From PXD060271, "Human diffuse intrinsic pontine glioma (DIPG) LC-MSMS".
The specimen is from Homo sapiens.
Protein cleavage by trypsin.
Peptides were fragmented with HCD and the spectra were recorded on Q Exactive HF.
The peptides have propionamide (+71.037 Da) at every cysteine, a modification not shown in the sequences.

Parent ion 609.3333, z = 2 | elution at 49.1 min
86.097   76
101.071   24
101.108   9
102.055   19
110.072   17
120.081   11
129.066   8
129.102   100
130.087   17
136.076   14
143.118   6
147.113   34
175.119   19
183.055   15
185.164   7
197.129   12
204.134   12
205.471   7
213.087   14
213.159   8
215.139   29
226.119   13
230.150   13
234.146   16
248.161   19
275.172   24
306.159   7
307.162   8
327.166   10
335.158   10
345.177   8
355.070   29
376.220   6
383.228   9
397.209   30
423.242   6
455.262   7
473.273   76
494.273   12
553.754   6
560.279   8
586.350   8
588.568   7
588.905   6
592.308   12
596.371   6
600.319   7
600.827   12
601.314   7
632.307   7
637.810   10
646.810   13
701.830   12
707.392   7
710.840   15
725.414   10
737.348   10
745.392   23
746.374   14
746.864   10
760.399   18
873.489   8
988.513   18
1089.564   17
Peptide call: KTDICIPQTK 0.99
Mods: only the fixed ones
Molecular formula: C52H92N14O17S
Calculated mass: 1216.6486 Da
Matched intensity: 49%
Bonds covered: 9 of 9
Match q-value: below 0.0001
From protein: Calmegin (CLGN, O14967)
Position in protein: 507-516
Order not fixed by the main ion series: none
Peak assignments:
86.097   76 <immonium L/I>
101.071   24 <immonium Q>
101.108   9 <a1>
102.055   19 <?>
110.072   17 <?>
120.081   11 <?>
129.066   8 <?>
129.102   100 <y1-H2O>
130.087   17 <y1-NH3>
136.076   14 <?>
143.118   6 <?>
147.113   34 <y1>
175.119   19 <?>
183.055   15 <?>
185.164   7 <?>
197.129   12 <?>
204.134   12 <?>
205.471   7 <?>
213.087   14 <?>
213.159   8 <?>
215.139   29 <?>
226.119   13 <?>
230.150   13 <b2>
234.146   16 <?>
248.161   19 <y2>
275.172   24 <?>
306.159   7 <?>
307.162   8 <?>
327.166   10 <b3-H2O>
335.158   10 <?>
345.177   8 <b3>
355.070   29 <?>
376.220   6 <y3>
383.228   9 <?>
397.209   30 <?>
423.242   6 <?>
455.262   7 <y4-H2O>
473.273   76 <y4>
494.273   12 <?>
553.754   6 <?>
560.279   8 <?>
586.350   8 <y5>
588.568   7 <?>
588.905   6 <?>
592.308   12 <?>
596.371   6 <?>
600.319   7 <p-H2O++>
600.827   12 <?>
601.314   7 <?>
632.307   7 <b5>
637.810   10 <?>
646.810   13 <?>
701.830   12 <?>
707.392   7 <?>
710.840   15 <?>
725.414   10 <?>
737.348   10 <?>
745.392   23 <b6>
746.374   14 <?>
746.864   10 <?>
760.399   18 <y6>
873.489   8 <y7>
988.513   18 <y8>
1089.564   17 <y9>